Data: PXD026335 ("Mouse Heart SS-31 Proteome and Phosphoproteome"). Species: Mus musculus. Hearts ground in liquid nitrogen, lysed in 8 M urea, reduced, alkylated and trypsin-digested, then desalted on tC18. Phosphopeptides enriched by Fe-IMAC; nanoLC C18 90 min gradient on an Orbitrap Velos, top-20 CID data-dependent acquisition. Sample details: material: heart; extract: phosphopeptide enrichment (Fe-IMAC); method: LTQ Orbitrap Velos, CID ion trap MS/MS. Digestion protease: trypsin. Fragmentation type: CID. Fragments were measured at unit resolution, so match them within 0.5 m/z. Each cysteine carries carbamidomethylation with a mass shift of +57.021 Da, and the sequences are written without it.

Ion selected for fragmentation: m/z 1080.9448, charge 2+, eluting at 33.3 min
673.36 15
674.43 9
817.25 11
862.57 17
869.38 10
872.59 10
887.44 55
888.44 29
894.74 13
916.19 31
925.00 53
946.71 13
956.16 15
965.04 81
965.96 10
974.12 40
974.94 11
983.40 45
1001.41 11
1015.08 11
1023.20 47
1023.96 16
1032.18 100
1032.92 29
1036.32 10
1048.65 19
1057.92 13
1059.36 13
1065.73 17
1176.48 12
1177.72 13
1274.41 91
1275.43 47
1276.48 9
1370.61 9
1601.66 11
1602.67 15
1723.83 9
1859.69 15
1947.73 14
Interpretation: AAQS[Phospho]PQQHSSGDPTEEESPV (0.90)
Mods: phosphorylation on S4
Calculated mass: 2159.8645 Da
Precursor mass error: +4.9 ppm
Matched intensity: 48%
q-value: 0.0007
Protein's organism: Mus musculus
Fragment ions: 862.57 [y16++], 869.38 [y8-H2O], 887.44 [y8], 888.44 [y8 isotope], 925.00 [b18-H3PO4++], 1015.08 [b9], 1032.18 [precursor-H3PO4++], 1059.36 [y10], 1176.48 [b12-H3PO4], 1274.41 [b12], 1275.43 [b12 isotope], 1370.61 [y13], 1601.66 [b15], 1723.83 [y16], 1859.69 [b17]